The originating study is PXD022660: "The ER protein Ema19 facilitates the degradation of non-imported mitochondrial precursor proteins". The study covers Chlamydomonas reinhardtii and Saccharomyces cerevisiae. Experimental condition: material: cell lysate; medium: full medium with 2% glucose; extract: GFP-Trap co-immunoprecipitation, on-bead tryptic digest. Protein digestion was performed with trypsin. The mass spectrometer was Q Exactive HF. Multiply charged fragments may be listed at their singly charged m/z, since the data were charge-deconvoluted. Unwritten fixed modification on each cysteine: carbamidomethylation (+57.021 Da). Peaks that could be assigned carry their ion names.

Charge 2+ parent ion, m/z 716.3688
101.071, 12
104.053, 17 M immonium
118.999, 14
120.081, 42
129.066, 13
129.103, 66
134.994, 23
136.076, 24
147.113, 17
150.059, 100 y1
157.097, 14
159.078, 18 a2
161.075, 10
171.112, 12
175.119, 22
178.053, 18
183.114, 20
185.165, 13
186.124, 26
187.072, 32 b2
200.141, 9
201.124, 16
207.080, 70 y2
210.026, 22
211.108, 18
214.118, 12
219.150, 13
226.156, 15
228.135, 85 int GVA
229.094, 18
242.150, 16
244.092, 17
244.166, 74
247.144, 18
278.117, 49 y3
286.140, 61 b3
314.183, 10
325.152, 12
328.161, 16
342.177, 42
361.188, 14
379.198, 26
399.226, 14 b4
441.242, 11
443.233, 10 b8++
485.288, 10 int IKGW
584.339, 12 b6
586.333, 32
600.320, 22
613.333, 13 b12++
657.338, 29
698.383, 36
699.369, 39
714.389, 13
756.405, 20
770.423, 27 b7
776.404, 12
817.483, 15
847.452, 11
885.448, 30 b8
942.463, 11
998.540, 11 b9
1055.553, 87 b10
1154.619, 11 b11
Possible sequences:
1. GEVIKGWDIGVAGM, very strong
Modifications: none
Chemical formula: C64H102N16O19S
Calculated monoisotopic mass: 1430.7228 Da
Share of listed intensity explained: 41%
Bonds covered: 11 of 13
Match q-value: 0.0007
Cleavage: one end was not made by the enzyme
Residues the ladder does not order: G1-E2, K5-G6